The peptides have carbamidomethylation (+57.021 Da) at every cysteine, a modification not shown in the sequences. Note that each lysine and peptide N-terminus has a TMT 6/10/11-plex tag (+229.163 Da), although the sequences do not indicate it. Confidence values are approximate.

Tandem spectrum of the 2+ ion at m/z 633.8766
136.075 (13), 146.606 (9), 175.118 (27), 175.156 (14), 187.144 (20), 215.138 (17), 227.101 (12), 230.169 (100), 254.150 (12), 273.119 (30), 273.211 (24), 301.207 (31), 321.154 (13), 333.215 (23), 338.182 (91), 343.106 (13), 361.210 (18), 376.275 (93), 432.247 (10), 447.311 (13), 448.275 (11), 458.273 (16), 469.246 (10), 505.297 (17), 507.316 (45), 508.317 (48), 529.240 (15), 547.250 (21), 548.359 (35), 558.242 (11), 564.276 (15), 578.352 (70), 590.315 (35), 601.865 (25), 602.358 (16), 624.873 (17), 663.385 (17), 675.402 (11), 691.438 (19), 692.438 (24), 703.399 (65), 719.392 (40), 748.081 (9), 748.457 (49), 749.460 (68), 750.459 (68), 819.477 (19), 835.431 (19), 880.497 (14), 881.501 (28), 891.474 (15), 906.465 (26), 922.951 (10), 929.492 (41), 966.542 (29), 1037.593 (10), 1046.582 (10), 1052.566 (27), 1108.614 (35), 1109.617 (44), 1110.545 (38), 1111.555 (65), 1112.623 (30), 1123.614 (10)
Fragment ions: y1 +K 376.275 | y2 +A 447.311 | y3 +T 548.359 | y4 +D 663.385 | y6 +GV 819.477 | y7 +F 966.542 | b1 +A 301.207 | b2 +F 448.275 | b3 +G 505.297 | b5 +VD 719.392 | b7 +TA 891.474 | a1 273.211 | precursor-H2O++ 624.873 | cleaved tag 230.169
Call: AFGVDTAK (confident)
Elemental formula: C52[13C]8H97N11[15N]2O16
Theoretical neutral mass: 1265.7385 Da
Explained intensity: 25%
Bonds covered: 7 of 7
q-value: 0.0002
Protein match: HscB mitochondrial iron-sulfur cluster cochaperone (HSCB, A0ABI8AIU2)
Protein positions: 82-89
Stretches of unproven order: none

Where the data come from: Species of origin: Felis catus. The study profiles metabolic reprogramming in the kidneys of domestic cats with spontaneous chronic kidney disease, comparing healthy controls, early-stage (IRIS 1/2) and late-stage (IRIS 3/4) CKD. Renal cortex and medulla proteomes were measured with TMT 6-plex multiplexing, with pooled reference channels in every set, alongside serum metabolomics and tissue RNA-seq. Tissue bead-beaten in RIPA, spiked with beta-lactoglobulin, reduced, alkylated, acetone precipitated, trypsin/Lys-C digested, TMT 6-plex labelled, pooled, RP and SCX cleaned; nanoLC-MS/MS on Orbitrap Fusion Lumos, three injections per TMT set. Sample conditions: material: kidney cortex. The sample was digested using trypsin. Data were collected on Orbitrap Fusion Lumos.